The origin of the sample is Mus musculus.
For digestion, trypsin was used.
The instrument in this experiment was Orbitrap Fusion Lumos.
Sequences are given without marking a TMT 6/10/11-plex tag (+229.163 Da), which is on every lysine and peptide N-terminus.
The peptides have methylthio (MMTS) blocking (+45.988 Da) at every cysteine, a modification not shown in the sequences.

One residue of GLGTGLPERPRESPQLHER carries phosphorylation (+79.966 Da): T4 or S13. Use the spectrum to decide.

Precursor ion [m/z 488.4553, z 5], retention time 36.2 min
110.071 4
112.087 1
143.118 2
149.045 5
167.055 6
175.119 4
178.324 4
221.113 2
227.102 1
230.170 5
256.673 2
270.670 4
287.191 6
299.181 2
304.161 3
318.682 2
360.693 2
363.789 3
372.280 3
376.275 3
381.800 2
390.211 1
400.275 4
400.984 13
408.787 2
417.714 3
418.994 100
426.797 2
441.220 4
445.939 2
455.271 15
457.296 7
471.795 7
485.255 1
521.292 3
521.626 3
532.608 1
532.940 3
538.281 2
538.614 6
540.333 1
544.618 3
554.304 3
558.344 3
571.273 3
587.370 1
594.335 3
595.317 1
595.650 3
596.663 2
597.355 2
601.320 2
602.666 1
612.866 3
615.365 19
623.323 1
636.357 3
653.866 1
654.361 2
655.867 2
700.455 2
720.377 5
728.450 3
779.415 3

Modification at S13 explains b11 3+ at 455.271, b4 at 558.344 and b5 at 615.365; modification at T4 does not. S13 is the modified position, so the peptide reads GLGTGLPERPRES(ph)PQLHER.

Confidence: very strong
Fragment ions: y1 = 175.12, y2 = 304.16, y3 = 441.22, y3 2+ = 221.11, y4 = 554.30, y6 = 779.42, y6 2+ = 390.21, b1 = 287.19, b2 = 400.28, b3 = 457.30, b4 = 558.34, b5 = 615.37, b6 = 728.45, b11 3+ = 455.27, b4-H2O = 540.33, b5-H2O = 597.36, a2 = 372.28, a5 = 587.37, a6 = 700.46, int PERPR = 636.36, H immonium = 110.07, R-NH3 immonium = 112.09, cleaved tag = 230.17